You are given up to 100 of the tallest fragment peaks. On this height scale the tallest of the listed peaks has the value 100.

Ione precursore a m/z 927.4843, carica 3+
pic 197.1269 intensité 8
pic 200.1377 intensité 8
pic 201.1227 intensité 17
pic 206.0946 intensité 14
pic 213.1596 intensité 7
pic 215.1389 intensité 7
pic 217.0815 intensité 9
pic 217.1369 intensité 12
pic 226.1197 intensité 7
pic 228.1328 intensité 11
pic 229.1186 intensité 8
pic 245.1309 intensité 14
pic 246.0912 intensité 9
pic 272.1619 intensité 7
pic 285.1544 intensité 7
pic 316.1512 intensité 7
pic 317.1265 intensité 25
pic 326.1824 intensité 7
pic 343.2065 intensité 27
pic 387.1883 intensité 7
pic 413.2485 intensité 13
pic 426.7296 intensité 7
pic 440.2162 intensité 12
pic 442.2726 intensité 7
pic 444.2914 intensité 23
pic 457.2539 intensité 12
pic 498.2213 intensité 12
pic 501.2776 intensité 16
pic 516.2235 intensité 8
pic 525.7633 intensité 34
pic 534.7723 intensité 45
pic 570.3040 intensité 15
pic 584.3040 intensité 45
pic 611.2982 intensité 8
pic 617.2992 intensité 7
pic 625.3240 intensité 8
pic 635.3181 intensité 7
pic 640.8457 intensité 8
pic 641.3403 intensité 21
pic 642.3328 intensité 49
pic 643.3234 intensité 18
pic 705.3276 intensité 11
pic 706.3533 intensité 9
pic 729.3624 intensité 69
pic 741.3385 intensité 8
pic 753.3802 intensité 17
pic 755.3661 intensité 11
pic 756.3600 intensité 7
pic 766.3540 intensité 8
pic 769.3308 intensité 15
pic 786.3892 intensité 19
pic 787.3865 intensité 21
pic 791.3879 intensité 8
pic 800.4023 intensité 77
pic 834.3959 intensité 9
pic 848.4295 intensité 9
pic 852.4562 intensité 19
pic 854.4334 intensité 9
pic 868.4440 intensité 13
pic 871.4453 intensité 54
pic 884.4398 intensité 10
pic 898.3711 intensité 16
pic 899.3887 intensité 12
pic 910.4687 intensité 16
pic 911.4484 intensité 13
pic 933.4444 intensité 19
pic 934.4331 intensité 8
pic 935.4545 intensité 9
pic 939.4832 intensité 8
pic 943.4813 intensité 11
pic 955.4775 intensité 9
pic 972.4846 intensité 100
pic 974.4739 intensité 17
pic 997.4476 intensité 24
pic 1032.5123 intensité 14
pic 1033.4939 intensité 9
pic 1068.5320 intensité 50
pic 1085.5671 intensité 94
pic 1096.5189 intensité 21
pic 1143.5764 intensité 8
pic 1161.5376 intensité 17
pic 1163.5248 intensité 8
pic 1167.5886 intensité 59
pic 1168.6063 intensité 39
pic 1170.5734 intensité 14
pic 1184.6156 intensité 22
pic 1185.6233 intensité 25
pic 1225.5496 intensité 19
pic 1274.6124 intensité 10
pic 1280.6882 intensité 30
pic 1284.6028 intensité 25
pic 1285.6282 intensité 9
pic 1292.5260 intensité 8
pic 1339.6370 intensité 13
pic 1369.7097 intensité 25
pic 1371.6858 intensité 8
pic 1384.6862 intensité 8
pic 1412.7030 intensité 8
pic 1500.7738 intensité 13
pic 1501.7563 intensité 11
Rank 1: AGVK[Carbamidomethyl]PDQVSEVIMGQVLTAASGQNPAR (65%) or [Carbamidomethyl]-AGVKPDQVSEVIMGQVLTAASGQNPAR (5%)
The doubt is over which residue is modified.
Ions assigned for the first candidate: 972.4846 (y_10) | 1085.5671 (y_11) | 800.4023 (y_8) | 729.3624 (y_7) | 1167.5886 (b_11) | 871.4453 (y_9) | 1068.5320 (b_10) | 642.3328 (y_6) | 584.3040 (b_11++) | 534.7723 (b_10++) | 525.7633 (b_10-H2O++) | 1280.6882 (b_12) | 343.2065 (y_3) | 317.1265 (internal-MGQ) | 1369.7097 (y_14) | 1185.6233 (y_12 13C) | 1184.6156 (y_12) | 852.4562 (b_8) | 201.1227 (internal-EV-CO) | 753.3802 (b_7) | 245.1309 (internal-IM) | 413.2485 (b_4) | 1500.7738 (y_15) | 440.2162 (internal-PDQV) | 217.1369 (internal-IM-CO) | 457.2539 (y_4) | 228.1328 (b_3) | 217.0815 (internal-SE) | 848.4295 (b_16++) | 706.3533 (b_13++) | 955.4775 (y_10-NH3) | 197.1269 (internal-LT-H2O) | 939.4832 (b_9) | 229.1186 (internal-EV) | 640.8457 (b_12++) | 625.3240 (b_6) | 200.1377 (a_3) | 285.1544 (internal-GQV) | 426.7296 (b_8++) | 213.1596 (internal-VI) | 215.1389 (internal-LT) | 316.1512 (internal-VSE) | 326.1824 (y_3-NH3)

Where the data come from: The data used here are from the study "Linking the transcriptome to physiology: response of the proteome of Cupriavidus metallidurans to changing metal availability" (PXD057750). Sampled organism(s): Cupriavidus metallidurans CH34. Conditions of this sample: medium: Tris-buffered mineral salt medium with sodium gluconate. The digesting enzyme was trypsin. Instrument: Orbitrap Exploris 480 (fragmentation by HCD).